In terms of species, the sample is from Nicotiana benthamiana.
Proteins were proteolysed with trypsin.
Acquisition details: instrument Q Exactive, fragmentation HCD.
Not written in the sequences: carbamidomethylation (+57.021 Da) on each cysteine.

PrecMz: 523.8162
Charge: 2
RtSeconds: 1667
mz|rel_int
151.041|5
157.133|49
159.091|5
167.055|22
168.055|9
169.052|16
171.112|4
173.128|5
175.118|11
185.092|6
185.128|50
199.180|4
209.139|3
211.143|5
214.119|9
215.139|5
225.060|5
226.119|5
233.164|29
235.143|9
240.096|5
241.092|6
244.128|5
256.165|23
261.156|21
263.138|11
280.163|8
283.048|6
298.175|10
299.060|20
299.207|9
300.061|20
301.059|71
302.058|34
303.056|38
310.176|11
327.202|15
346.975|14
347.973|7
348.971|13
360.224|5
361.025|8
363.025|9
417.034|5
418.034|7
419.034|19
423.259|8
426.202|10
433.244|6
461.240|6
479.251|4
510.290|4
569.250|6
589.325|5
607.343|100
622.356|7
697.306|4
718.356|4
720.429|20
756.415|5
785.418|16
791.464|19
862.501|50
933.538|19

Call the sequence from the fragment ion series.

The precursor ion at m/z 523.8162 carries charge 2+, so its neutral mass is 1045.618 Da.

y ladder (C-terminus first), start = water + proton (19.018):
y2 310.176: +291.158 = possibly K + Y (order not shown)
y3 423.259: +113.083 = L/I
y4 510.290: +87.031 = S
y5 607.343: +97.053 = P
y6 720.429: +113.086 = L/I
y7 791.464: +71.035 = A
y8 862.501: +71.037 = A
y9 933.538: +71.037 = A
MH+ minus the last y ion: 113.09 = L/I

Reading the b ions from the N-terminus, with a proton (1.007) as the start:
b2 185.128: +184.121 = possibly A + L/I (order not shown)
b3 256.165: +71.037 = A
b4 327.202: +71.037 = A

Partial sequence: LAAALPSL<gap 291.158>. Any L could be I.

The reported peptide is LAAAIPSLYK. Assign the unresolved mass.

YK weighs 291.158, for the gap of 291.158.
Total: 1045.617 Da calculated, 1045.618 Da from the precursor.

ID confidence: firm, 99%
Peaks accounted for: a2 at 157.133 | b2 at 185.128 | int(AAA) at 214.119 | b3 at 256.165 | int(IPS-18) at 280.163 | int(IPS) at 298.175 | a4 at 299.207 | y2 at 310.176 | b4 at 327.202 | y3 at 423.259 | int(PSLY) at 461.240 | y4 at 510.290 | y5 at 607.343 | y6 at 720.429 | y7 at 791.464 | y8 at 862.501 | y9 at 933.538